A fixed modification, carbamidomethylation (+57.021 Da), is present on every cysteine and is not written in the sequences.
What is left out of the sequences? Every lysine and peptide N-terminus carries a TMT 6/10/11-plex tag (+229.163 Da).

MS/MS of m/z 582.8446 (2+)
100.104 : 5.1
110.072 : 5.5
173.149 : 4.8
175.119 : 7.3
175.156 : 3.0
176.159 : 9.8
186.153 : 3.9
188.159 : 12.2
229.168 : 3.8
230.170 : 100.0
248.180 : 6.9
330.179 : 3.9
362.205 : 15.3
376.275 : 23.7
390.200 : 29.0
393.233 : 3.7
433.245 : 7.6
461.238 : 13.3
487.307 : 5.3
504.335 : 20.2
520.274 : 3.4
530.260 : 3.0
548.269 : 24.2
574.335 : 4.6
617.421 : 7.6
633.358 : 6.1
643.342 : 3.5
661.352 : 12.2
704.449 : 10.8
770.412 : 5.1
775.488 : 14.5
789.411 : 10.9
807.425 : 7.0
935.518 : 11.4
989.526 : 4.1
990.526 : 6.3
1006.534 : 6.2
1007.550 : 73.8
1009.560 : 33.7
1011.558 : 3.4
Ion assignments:
ion	m/z
y1 +K	376.275
y4 +VAA	617.421
y6 +GT	775.488
b1 +C	390.200
b3 +GT	548.269
b6 +VAA	789.411
b3-18	530.260
a1	362.205
a3	520.274
p-17^2	574.335
tag ion	230.170
Peptide: CGTVAAK [likely, 65%]
Precursor neutral mass: 1163.675 Da

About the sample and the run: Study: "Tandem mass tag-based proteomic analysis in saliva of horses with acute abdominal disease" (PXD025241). Biological source: Equus caballus. Recorded for this sample: material: saliva; mixed conditions: acute abdominal disease and healthy horses with pooled internal standard. The protein sample was treated with trypsin for digestion. Instrument = Q Exactive Plus.